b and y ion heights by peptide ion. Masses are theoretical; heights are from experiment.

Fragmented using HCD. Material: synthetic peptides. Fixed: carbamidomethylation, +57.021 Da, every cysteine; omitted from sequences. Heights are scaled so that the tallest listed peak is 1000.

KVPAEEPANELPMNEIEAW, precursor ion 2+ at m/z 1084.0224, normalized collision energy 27
205.097 (int. 290) [y1+]  228.171 (int. 130) [b2+]  276.134 (int. 190) [y2+]  396.261 (int. 20) [b4+]  405.177 (int. 80) [y3+]  518.261 (int. 50) [y4+]  589.806 (int. 30) [b11++]  654.346 (int. 270) [b6+]
703.853 (int. 20) [b13++]  760.874 (int. 70) [b14++]  761.346 (int. 60) [y6+]  822.436 (int. 60) [b8+]  825.396 (int. 610) [b15++]  881.938 (int. 250) [b16++]  936.479 (int. 60) [b9+]  946.459 (int. 250) [b17++]
981.977 (int. 230) [b18++]  989.440 (int. 500) [y8+]  1065.521 (int. 190) [b10+]  1102.524 (int. 50) [y9+]  1178.605 (int. 1000) [b11+]  1406.698 (int. 60) [b13+]

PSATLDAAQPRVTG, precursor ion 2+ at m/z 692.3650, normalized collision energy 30
177.087 (int. 30) [y2+]  185.092 (int. 320) [b2+]  256.129 (int. 320) [b3+]  357.177 (int. 380) [b4+]  432.257 (int. 30) [y4+]  470.261 (int. 130) [b5+]  529.309 (int. 740) [y5+]  554.791 (int. 40) [b11++]
585.288 (int. 200) [b6+]  604.325 (int. 70) [b12++]  656.325 (int. 40) [b7+]  657.368 (int. 260) [y6+]  727.362 (int. 80) [b8+]  728.405 (int. 400) [y7+]  799.442 (int. 610) [y8+]  855.421 (int. 100) [b9+]
914.469 (int. 1000) [y9+]  1027.553 (int. 440) [y10+]  1128.601 (int. 340) [y11+]  1199.638 (int. 290) [y12+]  1286.670 (int. 270) [y13+]

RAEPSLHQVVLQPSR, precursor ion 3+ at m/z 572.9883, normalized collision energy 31
175.119 (int. 50) [y1+]  228.146 (int. 90) [b2+]  262.151 (int. 120) [y2+]  357.188 (int. 60) [b3+]  359.204 (int. 130) [y3+]  396.212 (int. 280) [b7++]  460.241 (int. 630) [b8++]  487.262 (int. 90) [y4+]
509.775 (int. 300) [b9++]  532.304 (int. 140) [y9++]  541.273 (int. 50) [b5+]  559.309 (int. 130) [b10++]  588.846 (int. 380) [y10++]  600.346 (int. 250) [y5+]  615.851 (int. 40) [b11++]  632.362 (int. 250) [y11++]
654.357 (int. 400) [b6+]  679.881 (int. 20) [b12++]  680.888 (int. 1000) [y12++]  699.415 (int. 370) [y6+]  745.410 (int. 560) [y13++]  791.416 (int. 170) [b7+]  798.483 (int. 400) [y7+]  926.542 (int. 270) [y8+]
1063.601 (int. 50) [y9+]  1176.685 (int. 40) [y10+]

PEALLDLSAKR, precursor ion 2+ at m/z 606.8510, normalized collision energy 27
175.119 (int. 190) [y1+]  227.103 (int. 740) [b2+]  298.140 (int. 800) [b3+]  303.214 (int. 30) [y2+]  374.251 (int. 70) [y3+]  401.743 (int. 30) [y7++]  411.224 (int. 500) [b4+]  458.285 (int. 40) [y8++]
461.283 (int. 230) [y4+]  493.803 (int. 430) [y9++]  524.308 (int. 190) [b5+]  558.325 (int. 240) [y10++]  574.367 (int. 470) [y5+]  639.335 (int. 290) [b6+]  689.394 (int. 920) [y6+]  752.419 (int. 40) [b7+]
802.478 (int. 1000) [y7+]  910.488 (int. 10) [b9+]  915.562 (int. 440) [y8+]  986.599 (int. 890) [y9+]  1038.583 (int. 40) [b10+]  1115.642 (int. 260) [y10+]

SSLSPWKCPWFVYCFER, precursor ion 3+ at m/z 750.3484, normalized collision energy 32
175.071 (int. 140) [b2+]  175.119 (int. 160) [y1+]  288.155 (int. 110) [b3+]  304.162 (int. 30) [y2+]  375.187 (int. 160) [b4+]  387.666 (int. 50) [y5++]  451.230 (int. 130) [y3+]  472.240 (int. 20) [b5+]
473.726 (int. 20) [b8++]  522.253 (int. 40) [b9++]  611.261 (int. 360) [y4+]  615.292 (int. 70) [b10++]  652.300 (int. 30) [y9++]  658.320 (int. 20) [b6+]  688.826 (int. 70) [b11++]  732.315 (int. 50) [y10++]
774.324 (int. 1000) [y5+]  786.414 (int. 30) [b7+]  796.363 (int. 100) [y11++]  873.392 (int. 810) [y6+]  889.403 (int. 40) [y12++]  937.929 (int. 150) [y13++]  946.445 (int. 180) [b8+]  981.445 (int. 70) [y14++]
1020.461 (int. 700) [y7+]  1206.540 (int. 120) [y8+]  1229.577 (int. 70) [b10+]  1303.593 (int. 430) [y9+]  1376.646 (int. 30) [b11+]  1463.624 (int. 190) [y10+]  1591.719 (int. 50) [y11+]

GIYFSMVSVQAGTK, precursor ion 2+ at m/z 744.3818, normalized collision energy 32
147.113 (int. 170) [y1+]  171.113 (int. 190) [b2+]  248.160 (int. 50) [y2+]  305.182 (int. 180) [y3+]  334.176 (int. 480) [b3+]  376.219 (int. 310) [y4+]  481.245 (int. 30) [b4+]  504.278 (int. 260) [y5+]
568.277 (int. 50) [b5+]  603.346 (int. 210) [y6+]  659.329 (int. 30) [y12++]  690.378 (int. 890) [y7+]  699.317 (int. 40) [b6+]  789.446 (int. 660) [y8+]  920.487 (int. 430) [y9+]  1007.519 (int. 1000) [y10+]
1154.587 (int. 440) [y11+]  1317.651 (int. 130) [y12+]